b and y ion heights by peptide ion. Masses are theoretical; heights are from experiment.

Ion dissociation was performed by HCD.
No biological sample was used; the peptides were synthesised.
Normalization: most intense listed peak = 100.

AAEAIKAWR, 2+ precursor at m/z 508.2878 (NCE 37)
143.081	57	b2
175.119	26	y1
272.124	54	b3
280.669	10	y4^2
337.211	6	y5^2
343.161	25	b4
361.198	13	y2
372.729	17	y6^2
432.235	53	y3
437.251	12	y7^2
472.769	18	y8^2
560.330	100	y4
584.340	1	b6
655.377	1	b7
673.414	59	y5
744.452	63	y6
873.494	42	y7
944.531	6	y8

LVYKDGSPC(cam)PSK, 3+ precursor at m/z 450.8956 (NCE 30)
147.113	22	y1
166.102	1	y3^2
213.160	35	b2
234.145	19	y2
294.644	36	y5^2
331.198	100	y3
376.223	2	b3
382.203	1	b7^2
488.232	66	y9^2
491.228	18	y4
569.763	80	y10^2
588.281	56	y5
619.298	28	y11^2
675.313	6	y6
676.366	4	b6
732.334	25	y7
763.398	8	b7
847.361	94	y8
975.456	13	y9

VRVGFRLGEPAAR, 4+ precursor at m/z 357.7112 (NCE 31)
175.119	36	y1
207.627	23	y4^2
239.150	15	b6^3
246.156	58	y2
256.177	6	b2
295.852	1	b8^3
317.193	61	y3
358.222	39	b6^2
412.267	3	b4
414.246	29	y4
414.764	4	b7^2
443.275	73	b8^2
443.590	3	y12^3
507.796	100	b9^2
537.296	2	y10^2
556.322	4	b10^2
559.335	5	b5

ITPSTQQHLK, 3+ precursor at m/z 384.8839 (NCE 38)
147.113	71	y1
215.139	63	b2
260.197	52	y2
377.714	6	y6^2
397.256	100	y3
421.230	8	y7^2
469.756	7	y8^2
525.314	27	y4
653.373	24	y5
754.421	40	y6
841.453	88	y7

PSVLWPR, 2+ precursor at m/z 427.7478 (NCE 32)
175.119	19	y1
185.092	17	b2
272.172	12	y2
284.160	15	b3
458.251	21	y3
571.335	43	y4
670.404	43	y5
757.436	100	y6

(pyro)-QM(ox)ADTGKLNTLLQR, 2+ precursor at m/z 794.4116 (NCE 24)
175.119	16	y1
259.075	9	b2
303.178	15	y2
330.112	5	b3
416.262	16	y3
445.139	8	b4
493.311	5	y8^2
521.822	10	y9^2
529.346	9	y4
546.186	16	b5
572.346	100	y10^2
603.208	4	b6
629.859	13	y11^2
630.393	13	y5
665.378	11	y12^2
731.303	4	b7
744.436	34	y6
844.387	12	b8
857.520	46	y7
958.430	4	b9
985.615	7	y8
1042.637	18	y9
1059.478	2	b10
1143.684	7	y10
1172.562	3	b11
1413.704	3	b13

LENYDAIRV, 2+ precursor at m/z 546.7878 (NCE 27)
118.086	2	y1
243.134	47	b2
274.187	9	y2
357.177	12	b3
387.271	5	y3
425.725	3	y7^2
458.309	13	y4
488.248	3	b8^2
490.246	3	y8^2
520.240	2	b4
573.336	30	y5
736.399	26	y6
850.442	100	y7
975.489	2	b8
979.484	22	y8

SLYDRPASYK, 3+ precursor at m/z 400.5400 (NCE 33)
147.113	73	y1
201.123	20	b2
283.153	1	y5^2
310.176	22	y2
361.203	24	y6^2
397.208	9	y3
418.717	20	y7^2
468.245	3	y4
500.248	100	y8^2
527.254	12	b9^2
556.790	5	y9^2
565.298	16	y5
721.399	10	y6
803.405	5	b7
836.426	16	y7
999.489	4	y8